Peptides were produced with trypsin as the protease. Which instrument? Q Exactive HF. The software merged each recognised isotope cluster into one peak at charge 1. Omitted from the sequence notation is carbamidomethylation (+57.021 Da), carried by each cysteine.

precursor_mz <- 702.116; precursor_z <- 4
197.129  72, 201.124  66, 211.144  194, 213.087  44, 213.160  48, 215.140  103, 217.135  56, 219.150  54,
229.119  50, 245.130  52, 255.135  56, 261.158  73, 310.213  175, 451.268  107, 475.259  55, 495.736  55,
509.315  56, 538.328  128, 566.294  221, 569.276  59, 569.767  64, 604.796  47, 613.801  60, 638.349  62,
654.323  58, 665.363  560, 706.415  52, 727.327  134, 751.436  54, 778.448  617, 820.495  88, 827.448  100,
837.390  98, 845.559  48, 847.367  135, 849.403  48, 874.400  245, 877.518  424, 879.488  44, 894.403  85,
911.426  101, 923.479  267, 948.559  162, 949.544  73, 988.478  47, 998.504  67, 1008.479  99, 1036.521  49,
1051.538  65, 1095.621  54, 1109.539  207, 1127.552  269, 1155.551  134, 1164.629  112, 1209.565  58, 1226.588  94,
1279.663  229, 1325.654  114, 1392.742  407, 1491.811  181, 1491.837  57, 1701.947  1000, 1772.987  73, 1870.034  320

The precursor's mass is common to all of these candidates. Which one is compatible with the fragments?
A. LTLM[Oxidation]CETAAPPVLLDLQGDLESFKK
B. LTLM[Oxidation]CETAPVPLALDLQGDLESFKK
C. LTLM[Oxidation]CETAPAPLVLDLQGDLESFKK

LTLM[Oxidation]CETAPAPLVLDLQGDLESFKK, listed as C. The b and y ion matches total 12 for A, 12 for B and 14 for C.

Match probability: 0.99
Interpreted peaks:
ion	m/z
y4	509.315
y5	638.349
y6	751.436
y8	923.479
y9	1051.538
y10	1164.629
y11	1279.663
y12	1392.742
y13	1491.811
y15	1701.947
y16	1772.987
y17	1870.034
b2	215.140
b4	475.259
b2-H2O	197.129
b3-H2O	310.213
b7-H2O	847.367
internal-PLVLD	538.328